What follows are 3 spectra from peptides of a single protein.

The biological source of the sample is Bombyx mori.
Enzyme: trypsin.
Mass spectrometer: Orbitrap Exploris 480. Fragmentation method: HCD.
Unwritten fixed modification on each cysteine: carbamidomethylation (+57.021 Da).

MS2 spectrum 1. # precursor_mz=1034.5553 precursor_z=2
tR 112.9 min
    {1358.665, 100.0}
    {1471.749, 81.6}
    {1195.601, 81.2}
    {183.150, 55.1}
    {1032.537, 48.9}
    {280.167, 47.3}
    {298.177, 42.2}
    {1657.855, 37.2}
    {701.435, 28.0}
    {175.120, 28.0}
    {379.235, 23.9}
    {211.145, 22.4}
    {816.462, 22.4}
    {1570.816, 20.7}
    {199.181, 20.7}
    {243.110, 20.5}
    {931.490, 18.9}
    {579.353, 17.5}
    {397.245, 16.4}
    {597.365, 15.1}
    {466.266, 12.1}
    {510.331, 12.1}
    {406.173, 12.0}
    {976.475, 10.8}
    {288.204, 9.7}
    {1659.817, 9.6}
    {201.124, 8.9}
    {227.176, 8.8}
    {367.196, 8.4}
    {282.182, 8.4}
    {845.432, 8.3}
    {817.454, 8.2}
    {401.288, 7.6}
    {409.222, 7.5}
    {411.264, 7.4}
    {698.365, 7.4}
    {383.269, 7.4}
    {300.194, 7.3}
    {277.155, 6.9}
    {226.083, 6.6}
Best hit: LSPISVLYYTDDSNVILR, almost certain, 99%
Marked peaks: 175.120 = y1+ | 183.150 = int(PI-CO) | 199.181 = int(IL-CO) | 201.124 = b2+ | 211.145 = int(PI) | 227.176 = int(IL) | 277.155 = int(LY) | 280.167 = b3-H2O+ | 282.182 = int(ISV-H2O) | 288.204 = y2+ | 298.177 = b3+ | 300.194 = int(ISV) | 383.269 = a4+ | 397.245 = int(PISV) | 401.288 = y3+ | 411.264 = b4+ | 510.331 = int(PISVL) | 579.353 = b6-H2O+ | 597.365 = b6+ | 701.435 = y6+ | 816.462 = y7+ | 931.490 = y8+ | 1032.537 = y9+ | 1195.601 = y10+ | 1358.665 = y11+ | 1471.749 = y12+ | 1570.816 = y13+ | 1657.855 = y14+

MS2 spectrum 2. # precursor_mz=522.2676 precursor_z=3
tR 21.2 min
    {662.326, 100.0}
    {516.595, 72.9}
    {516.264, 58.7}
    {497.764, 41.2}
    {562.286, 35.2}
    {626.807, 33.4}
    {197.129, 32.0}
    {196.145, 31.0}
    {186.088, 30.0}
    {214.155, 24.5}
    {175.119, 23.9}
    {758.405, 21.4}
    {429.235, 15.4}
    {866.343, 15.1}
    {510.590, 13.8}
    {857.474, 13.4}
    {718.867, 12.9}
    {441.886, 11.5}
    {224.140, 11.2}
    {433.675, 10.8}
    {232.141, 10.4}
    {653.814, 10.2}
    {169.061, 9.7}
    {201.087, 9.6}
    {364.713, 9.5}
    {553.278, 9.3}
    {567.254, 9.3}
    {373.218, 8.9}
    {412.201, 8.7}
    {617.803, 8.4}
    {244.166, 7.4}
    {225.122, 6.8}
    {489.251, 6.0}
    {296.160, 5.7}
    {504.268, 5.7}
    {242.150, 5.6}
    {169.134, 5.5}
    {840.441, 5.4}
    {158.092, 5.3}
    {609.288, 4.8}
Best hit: QLAEEHEQARPTR, almost certain, 99%
Marked peaks: 158.092 = y1-NH3+ | 175.119 = y1+ | 201.087 = int(AE) | 214.155 = a2+ | 224.140 = b2-H2O+ | 225.122 = b2-NH3+ | 242.150 = b2+ | 296.160 = b3-NH3+ | 364.713 = y6++ | 373.218 = y3+ | 429.235 = y7++ | 441.886 = y11+++ | 489.251 = y8-NH3++ | 497.764 = y8++ | 516.264 = prec-H2O+++ | 516.595 = prec-NH3+++ | 553.278 = y9-H2O++ | 562.286 = y9++ | 617.803 = y10-H2O++ | 626.807 = y10++ | 653.814 = y11-NH3++ | 662.326 = y11++ | 718.867 = y12++ | 840.441 = y7-NH3+

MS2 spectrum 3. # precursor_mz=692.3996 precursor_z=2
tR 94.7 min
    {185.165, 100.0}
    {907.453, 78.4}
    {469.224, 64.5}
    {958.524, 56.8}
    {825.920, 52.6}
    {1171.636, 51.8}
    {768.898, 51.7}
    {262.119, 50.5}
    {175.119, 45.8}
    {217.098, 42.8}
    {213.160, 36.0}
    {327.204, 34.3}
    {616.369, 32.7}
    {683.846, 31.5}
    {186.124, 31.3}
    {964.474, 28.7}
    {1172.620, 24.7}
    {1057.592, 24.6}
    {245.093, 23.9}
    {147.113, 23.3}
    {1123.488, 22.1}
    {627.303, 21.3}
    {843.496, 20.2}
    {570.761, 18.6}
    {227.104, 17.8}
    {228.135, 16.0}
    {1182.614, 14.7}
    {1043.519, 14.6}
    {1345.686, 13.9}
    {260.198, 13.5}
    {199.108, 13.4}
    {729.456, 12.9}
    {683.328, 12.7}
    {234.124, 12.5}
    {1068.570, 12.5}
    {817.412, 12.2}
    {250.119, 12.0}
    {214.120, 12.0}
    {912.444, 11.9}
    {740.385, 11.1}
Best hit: VINVDNLGGLELK, almost certain, 99%
Marked peaks: 147.113 = y1+ | 185.165 = a2+ | 213.160 = b2+ | 228.135 = int(LGG) | 260.198 = y2+ | 327.204 = b3+ | 616.369 = y6+ | 729.456 = y7+ | 843.496 = y8+ | 958.524 = y9+ | 1057.592 = y10+ | 1171.636 = y11+

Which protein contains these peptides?
TGF-beta family profile domain-containing protein (A0A8R1WLT1).

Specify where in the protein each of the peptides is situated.
QLAEEHEQARPTR (85-97), VINVDNLGGLELK (180-192), LSPISVLYYTDDSNVILR (386-403).

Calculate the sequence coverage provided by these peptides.
The protein has 416 residues and they cover 44 of them (11%).